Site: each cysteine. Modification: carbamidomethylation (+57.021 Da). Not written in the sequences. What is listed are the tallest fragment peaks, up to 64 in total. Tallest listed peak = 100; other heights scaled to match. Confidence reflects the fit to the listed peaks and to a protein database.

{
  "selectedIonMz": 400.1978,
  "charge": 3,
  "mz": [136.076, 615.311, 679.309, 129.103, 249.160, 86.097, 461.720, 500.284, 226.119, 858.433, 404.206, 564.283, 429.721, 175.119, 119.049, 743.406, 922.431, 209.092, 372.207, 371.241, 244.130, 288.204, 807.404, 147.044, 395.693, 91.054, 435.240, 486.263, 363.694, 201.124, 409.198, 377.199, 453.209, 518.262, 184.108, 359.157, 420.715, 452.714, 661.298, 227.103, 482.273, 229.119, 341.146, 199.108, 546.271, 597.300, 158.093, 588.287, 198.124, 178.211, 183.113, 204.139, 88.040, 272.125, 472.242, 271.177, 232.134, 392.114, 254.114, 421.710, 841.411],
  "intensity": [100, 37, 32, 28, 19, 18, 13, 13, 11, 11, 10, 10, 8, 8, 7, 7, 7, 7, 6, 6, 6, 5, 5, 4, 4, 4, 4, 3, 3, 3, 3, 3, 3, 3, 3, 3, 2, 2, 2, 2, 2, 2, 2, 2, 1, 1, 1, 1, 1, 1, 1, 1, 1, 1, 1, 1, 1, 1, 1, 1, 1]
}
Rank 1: YIDKDEM[Oxidation]LR
Probability correct: 0.99
Also possible: nothing close
Molecular formula: C51H83N13O18S | Calculated monoisotopic mass: 1197.5700 Da | Mass error: +1.3 ppm | Explained intensity: 79% | Bond coverage: 8 of 8
Labelled peaks: 86.097 imm L/I, 88.040 imm D, 136.076 imm Y, 158.093 y1-NH3, 175.119 y1, 201.124 internal ID-CO, 229.119 internal ID, 244.130 internal DK, 249.160 a2, 271.177 y2-NH3, 288.204 y2, 359.157 internal DKD, 371.241 y3-CH4SO, 372.207 y6-CH4SO++, 392.114 internal DEM[Oxidation], 395.693 y6-NH3++, 404.206 y6++, 429.721 y7-CH4SO++, 435.240 y3, 452.714 y7-H2O++, 453.209 y7-NH3++, 461.720 y7++, 472.242 internal IDKD, 486.263 y8-CH4SO++, 500.284 y4-CH4SO, 518.262 y8++, 546.271 y4-H2O, 564.283 y4, 615.311 y5-CH4SO, 661.298 y5-H2O, 679.309 y5, 743.406 y6-CH4SO, 807.404 y6, 858.433 y7-CH4SO, 922.431 y7

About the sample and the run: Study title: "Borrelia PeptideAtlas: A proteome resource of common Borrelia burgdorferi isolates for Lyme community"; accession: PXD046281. Material from Borreliella burgdorferi was analysed. Recorded for this sample: run type: fraction series; strain: B31-5A4; extract: total proteome, high pH reversed-phase fractionation; fraction: fraction 9.